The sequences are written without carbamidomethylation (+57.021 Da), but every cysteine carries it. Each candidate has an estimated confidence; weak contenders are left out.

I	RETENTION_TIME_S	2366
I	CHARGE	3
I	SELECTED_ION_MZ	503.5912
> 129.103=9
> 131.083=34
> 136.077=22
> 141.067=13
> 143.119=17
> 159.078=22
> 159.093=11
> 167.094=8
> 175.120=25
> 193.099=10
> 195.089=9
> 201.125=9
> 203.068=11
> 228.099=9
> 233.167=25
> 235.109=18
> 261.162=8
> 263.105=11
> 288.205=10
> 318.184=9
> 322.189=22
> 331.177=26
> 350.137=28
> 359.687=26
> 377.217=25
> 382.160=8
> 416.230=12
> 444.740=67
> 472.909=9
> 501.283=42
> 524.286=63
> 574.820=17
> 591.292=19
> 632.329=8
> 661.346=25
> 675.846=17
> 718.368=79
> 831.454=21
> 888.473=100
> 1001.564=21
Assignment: GTSDFLGLGHFTTR
How sure: 99%
Calculated mass: 1507.7419 Da; Precursor mass error: +6.5 ppm; Share of listed intensity explained: 84%; From protein: Lactase-like protein (LCTL, Q6UWM7); Residues: 334-347; Protein's organism: Homo sapiens; Neutral mass: 1507.752 Da
Fragment matches: 131.083 (a2+); 141.067 (b2-H2O+); 159.078 (b2+); 167.094 (int GH-CO); 175.120 (y1+); 195.089 (int GH); 203.068 (int SD); 228.099 (b3-H2O+); 233.167 (int FL-CO); 235.109 (int DF-CO); 261.162 (int FL); 263.105 (int DF); 318.184 (int FLG); 331.177 (y5++); 350.137 (int SDF); 359.687 (y6++); 377.217 (y3+); 416.230 (y7++); 444.740 (y8++); 501.283 (y9++); 524.286 (y4+); 574.820 (y10++); 632.329 (y11++); 661.346 (y5+); 675.846 (y12++); 718.368 (y6+); 831.454 (y7+); 888.473 (y8+); 1001.564 (y9+)

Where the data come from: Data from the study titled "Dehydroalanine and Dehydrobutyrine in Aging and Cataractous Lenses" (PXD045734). The sample was sourced from Homo sapiens. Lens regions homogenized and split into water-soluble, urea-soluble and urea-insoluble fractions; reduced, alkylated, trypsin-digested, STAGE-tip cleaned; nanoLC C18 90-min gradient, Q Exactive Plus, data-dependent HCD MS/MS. Experimental condition: material: lens fiber cells; extract: urea-insoluble fraction. Digestion: trypsin. Fragment ions were generated by HCD.